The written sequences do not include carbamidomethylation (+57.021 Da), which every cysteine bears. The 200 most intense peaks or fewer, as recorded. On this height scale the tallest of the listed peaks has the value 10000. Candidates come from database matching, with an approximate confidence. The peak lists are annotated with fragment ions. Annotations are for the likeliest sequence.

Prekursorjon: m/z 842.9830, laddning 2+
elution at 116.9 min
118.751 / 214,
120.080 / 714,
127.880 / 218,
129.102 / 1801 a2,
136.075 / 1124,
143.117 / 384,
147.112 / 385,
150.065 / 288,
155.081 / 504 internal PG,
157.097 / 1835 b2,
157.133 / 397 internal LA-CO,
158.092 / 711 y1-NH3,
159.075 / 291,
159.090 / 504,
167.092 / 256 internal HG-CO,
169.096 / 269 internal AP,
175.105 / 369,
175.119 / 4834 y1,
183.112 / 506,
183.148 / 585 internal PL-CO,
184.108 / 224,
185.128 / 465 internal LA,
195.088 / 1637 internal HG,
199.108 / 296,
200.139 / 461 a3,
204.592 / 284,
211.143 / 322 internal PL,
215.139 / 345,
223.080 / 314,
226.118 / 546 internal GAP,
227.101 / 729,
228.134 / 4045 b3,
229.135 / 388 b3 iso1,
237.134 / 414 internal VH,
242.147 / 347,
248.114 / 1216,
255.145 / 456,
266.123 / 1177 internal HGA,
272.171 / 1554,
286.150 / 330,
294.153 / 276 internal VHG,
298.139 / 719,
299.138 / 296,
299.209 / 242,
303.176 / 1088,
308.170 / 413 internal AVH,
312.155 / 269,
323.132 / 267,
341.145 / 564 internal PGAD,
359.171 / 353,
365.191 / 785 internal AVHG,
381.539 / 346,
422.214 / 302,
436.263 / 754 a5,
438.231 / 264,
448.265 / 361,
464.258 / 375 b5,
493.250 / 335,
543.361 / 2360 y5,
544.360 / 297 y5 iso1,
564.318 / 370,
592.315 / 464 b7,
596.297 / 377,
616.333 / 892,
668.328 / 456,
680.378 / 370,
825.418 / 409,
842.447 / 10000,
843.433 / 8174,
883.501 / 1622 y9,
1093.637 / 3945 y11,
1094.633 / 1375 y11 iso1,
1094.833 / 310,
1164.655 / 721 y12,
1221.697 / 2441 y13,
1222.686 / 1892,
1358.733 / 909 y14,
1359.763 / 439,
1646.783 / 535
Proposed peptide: GVAVHGAPLPGADLAALR
Assignment confidence: 0.99
Chemical formula: C75H125N23O21; Cleavages seen: 9 of 17; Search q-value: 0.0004; From protein: PF6 protein (CHLRE_10g434400v5, Q9ATK5); Position in protein: 1110-1127

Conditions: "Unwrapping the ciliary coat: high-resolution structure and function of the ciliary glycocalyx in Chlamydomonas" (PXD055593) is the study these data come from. Sample species: Chlamydomonas reinhardtii. The sample: strain: M32; genotype: wild type; material: isolated cilia. Protease for the digest: trypsin. Fragmentation: HCD; instrument: Q Exactive HF.